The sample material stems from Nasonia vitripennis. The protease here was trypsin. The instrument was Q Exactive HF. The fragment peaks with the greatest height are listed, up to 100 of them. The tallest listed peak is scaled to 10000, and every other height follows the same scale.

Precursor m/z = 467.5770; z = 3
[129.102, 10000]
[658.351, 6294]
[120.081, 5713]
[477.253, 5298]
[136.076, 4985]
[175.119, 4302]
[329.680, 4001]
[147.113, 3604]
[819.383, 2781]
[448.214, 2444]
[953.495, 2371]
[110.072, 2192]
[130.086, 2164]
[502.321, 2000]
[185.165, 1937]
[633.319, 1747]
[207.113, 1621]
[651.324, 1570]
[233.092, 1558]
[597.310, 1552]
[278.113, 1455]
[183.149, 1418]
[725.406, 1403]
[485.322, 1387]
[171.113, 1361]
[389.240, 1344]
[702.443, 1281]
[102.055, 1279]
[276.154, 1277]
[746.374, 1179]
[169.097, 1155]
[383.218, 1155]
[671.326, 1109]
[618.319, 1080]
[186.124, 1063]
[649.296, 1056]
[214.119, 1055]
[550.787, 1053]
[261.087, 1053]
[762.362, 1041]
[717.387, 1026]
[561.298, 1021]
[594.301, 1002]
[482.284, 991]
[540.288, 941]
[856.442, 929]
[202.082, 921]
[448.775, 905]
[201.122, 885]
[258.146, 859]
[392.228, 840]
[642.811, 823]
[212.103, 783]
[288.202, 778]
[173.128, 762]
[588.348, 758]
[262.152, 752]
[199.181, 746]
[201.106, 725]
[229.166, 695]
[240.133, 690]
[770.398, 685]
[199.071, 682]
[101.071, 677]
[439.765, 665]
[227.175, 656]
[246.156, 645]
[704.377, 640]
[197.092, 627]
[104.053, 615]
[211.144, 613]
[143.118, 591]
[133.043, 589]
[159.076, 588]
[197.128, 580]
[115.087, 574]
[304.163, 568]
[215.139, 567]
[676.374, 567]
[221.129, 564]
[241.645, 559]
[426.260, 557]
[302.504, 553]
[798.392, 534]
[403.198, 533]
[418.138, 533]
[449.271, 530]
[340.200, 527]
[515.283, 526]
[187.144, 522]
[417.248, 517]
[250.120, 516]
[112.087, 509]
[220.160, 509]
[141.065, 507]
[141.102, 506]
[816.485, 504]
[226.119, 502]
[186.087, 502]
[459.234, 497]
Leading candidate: VNSFPMKDVHAR [confident, 99%]
Modifications: none
Molecular formula: C61H97N19O17S
Calculated monoisotopic mass: 1399.7031 Da
Precursor mass error: +4.4 ppm
Explained intensity: 27%
Backbone bonds with an ion: 11 of 11
Neutral mass: 1399.709 Da
Assigned peaks:
m/z 104.053: imm M
m/z 110.072: imm H
m/z 112.087: imm R-NH3
m/z 120.081: imm F
m/z 175.119: y1
m/z 186.124: a2
m/z 197.092: b2-NH3
m/z 214.119: b2
m/z 241.645: y4²⁺
m/z 246.156: y2
m/z 383.218: y3
m/z 477.253: y8²⁺
m/z 482.284: y4
m/z 550.787: y9²⁺
m/z 594.301: y10²⁺
m/z 597.310: y5
m/z 642.811: y11-NH3²⁺
m/z 651.324: y11²⁺
m/z 725.406: y6
m/z 856.442: y7
m/z 953.495: y8
Probably co-isolated: RKVTPNSIIIEK, 3+, precursor 466.62. Ions: y1 147.113, y2 276.154, y3 389.240, b4 485.322, y4 502.321, y6 702.443, y7 816.485